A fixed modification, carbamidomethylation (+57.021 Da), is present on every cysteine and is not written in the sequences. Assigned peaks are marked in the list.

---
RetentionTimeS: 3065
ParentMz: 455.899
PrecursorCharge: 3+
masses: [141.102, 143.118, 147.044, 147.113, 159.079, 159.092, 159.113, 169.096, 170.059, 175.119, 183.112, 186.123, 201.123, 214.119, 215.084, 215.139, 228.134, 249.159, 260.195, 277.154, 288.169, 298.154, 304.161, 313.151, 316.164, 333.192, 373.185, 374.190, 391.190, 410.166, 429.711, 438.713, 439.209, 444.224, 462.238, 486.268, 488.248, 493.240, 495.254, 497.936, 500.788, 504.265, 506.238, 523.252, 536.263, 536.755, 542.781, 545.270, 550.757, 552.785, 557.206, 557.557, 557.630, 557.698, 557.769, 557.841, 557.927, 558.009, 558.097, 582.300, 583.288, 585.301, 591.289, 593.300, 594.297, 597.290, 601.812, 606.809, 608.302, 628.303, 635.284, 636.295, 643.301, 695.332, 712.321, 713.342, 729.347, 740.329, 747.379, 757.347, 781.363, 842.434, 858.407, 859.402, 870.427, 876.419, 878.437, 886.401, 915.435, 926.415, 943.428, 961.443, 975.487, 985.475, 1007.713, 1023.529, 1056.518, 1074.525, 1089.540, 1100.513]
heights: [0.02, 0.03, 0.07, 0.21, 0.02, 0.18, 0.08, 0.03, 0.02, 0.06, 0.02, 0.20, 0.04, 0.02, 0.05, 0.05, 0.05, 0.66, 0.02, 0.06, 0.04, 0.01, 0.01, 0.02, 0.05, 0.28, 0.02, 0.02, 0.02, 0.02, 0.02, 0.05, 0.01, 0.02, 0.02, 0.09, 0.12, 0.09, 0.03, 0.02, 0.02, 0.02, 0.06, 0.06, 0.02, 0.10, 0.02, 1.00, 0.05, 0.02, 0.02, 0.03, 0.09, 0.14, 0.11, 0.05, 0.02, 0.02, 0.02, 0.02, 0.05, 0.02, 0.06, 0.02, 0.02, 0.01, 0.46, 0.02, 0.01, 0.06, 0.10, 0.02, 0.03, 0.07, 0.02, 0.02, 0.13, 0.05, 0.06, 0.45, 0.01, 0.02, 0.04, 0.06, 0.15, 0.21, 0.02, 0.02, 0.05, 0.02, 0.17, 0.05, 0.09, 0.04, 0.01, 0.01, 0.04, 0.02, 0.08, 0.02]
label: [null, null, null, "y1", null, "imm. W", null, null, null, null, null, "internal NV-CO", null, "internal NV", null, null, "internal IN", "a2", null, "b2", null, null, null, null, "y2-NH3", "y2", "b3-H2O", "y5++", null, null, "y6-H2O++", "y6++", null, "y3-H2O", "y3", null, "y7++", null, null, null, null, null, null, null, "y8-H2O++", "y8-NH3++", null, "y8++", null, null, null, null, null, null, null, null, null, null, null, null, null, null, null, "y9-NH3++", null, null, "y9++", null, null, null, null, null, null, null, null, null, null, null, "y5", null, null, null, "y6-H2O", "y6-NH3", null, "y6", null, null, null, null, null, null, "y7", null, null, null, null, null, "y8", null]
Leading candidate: YINVEREEWK, near certain, 99%
Monoisotopic mass: 1364.6725 Da
Matched intensity: 55%
Residues the ladder does not order: R6-E7

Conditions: The sample was obtained from Homo sapiens. Experimental condition: strain: NB4; material: cells; medium: RPMI-1640; method: label-free nanoLC-MS/MS, Q Exactive, Top10 HCD. Fragmentation | HCD.